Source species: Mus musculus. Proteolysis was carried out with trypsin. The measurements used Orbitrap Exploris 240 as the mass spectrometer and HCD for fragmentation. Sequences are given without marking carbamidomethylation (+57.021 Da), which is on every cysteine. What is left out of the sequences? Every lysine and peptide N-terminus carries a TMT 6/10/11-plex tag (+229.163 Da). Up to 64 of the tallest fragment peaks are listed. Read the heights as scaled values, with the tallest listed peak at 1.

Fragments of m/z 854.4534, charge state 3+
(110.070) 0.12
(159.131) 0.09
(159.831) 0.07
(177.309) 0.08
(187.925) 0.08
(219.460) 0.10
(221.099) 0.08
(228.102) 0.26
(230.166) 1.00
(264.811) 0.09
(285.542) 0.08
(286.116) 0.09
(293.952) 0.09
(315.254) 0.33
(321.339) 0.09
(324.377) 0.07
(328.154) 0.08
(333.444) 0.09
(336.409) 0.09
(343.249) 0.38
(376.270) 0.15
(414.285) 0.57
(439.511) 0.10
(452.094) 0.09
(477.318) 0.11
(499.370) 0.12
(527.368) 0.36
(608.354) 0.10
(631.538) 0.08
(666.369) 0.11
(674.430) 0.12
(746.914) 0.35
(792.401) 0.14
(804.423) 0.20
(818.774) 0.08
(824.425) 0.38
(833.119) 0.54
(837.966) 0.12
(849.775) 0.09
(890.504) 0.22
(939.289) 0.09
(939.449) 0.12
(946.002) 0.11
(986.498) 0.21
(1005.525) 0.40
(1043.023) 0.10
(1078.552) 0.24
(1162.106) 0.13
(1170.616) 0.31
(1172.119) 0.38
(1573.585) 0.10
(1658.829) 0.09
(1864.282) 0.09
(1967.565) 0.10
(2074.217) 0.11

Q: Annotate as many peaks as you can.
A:
- y1, 376.270
- y2, 477.318
- y3, 608.354
- y5, 824.425
- y6, 939.449
- b1, 343.249
- b2, 414.285
- b3, 527.368
- b4, 674.430
- b6, 890.504
- b7, 1005.525
- b14^2, 1043.023
- a1, 315.254
- a3, 499.370
- prec-CH4SO^3, 833.119
- intact tag, 230.166

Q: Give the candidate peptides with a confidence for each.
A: LAIFTDDIKM(ox)DSQ(deam)MTK (0.98)

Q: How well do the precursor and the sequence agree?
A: The m/z calculates to 854.4652, so the error is -13.8 ppm.

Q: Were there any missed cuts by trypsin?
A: Total missed: 1 (after K9).